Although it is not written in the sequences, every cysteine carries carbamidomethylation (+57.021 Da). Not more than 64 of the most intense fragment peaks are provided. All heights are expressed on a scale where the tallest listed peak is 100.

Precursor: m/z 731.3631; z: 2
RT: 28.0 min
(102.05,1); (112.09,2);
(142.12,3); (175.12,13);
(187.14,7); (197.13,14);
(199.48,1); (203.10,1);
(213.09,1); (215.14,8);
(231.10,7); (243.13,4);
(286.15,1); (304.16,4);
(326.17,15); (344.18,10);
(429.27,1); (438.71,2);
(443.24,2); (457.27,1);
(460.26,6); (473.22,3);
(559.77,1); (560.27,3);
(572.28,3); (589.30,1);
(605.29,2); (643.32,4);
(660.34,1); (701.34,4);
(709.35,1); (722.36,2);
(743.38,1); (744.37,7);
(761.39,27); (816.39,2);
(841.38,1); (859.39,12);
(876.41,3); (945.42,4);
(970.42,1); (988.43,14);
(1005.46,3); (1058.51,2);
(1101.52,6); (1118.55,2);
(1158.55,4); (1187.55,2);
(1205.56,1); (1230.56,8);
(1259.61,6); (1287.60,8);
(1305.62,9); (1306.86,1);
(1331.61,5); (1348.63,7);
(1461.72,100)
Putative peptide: ITELEDTAERER (very strong)
Backbone bonds with an ion: 11 of 11
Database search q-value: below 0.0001
Precursor neutral mass: 1460.712 Da
Order not fixed by the main ion series: none
Assignments:
m/z 102.05: imm. E
m/z 112.09: imm. R-NH3
m/z 175.12: y1
m/z 187.14: a2
m/z 197.13: b2-H2O
m/z 203.10: int(TE-CO)
m/z 213.09: int(TE-H2O)
m/z 215.14: b2
m/z 231.10: int(TE)
m/z 243.13: int(EL)
m/z 286.15: y2-H2O
m/z 304.16: y2
m/z 326.17: b3-H2O
m/z 344.18: b3
m/z 429.27: a4
m/z 438.71: y7²⁺
m/z 443.24: y3-NH3
m/z 457.27: b4
m/z 460.26: y3
m/z 473.22: int(TELE)
m/z 559.77: y9²⁺
m/z 572.28: y4-NH3
m/z 589.30: y4
m/z 643.32: y5-NH3
m/z 660.34: y5
m/z 701.34: b6
m/z 722.36: prec-H2O²⁺
m/z 743.38: y6-H2O
m/z 744.37: y6-NH3
m/z 761.39: y6
m/z 859.39: y7-NH3
m/z 876.41: y7
m/z 988.43: y8-NH3
m/z 1005.46: y8
m/z 1101.52: y9-NH3
m/z 1118.55: y9
m/z 1158.55: b10
m/z 1230.56: y10-NH3
m/z 1259.61: a11
m/z 1287.60: b11
m/z 1331.61: y11-NH3
m/z 1348.63: y11
m/z 1461.72: prec

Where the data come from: The specimen is from Schistosoma mansoni. Enzyme: trypsin.